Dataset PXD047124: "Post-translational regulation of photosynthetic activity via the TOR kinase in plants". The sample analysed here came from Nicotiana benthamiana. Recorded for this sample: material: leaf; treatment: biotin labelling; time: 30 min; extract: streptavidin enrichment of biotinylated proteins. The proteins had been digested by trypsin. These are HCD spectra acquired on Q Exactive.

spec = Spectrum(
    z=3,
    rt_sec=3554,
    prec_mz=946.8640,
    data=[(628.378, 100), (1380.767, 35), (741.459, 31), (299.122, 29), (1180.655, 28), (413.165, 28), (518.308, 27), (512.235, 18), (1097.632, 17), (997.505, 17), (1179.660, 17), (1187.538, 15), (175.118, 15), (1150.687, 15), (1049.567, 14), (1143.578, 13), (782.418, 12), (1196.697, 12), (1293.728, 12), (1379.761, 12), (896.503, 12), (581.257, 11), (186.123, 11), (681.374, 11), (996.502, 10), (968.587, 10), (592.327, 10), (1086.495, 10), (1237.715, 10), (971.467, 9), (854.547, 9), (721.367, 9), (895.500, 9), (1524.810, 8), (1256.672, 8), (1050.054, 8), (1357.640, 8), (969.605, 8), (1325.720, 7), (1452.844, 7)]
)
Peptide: ALGKPVTFTAQSIAQEVENLIPSGLVR
Certainty: 90%
PTMs: none
Mass error: +1.8 ppm
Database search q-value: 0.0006
Neutral mass: 2837.570 Da
Specificity: one end was not made by the enzyme
Identified fragments:
- 628.378: y6
- 741.459: y7
- 1097.632: y10
- 1179.660: y11-NH3
- 175.118: y1
- 1049.567: b20++
- 1196.697: y11
- 968.587: y9
- 592.327: b12-H2O++
- 854.547: y8
- 1524.810: y14
- 1325.720: y12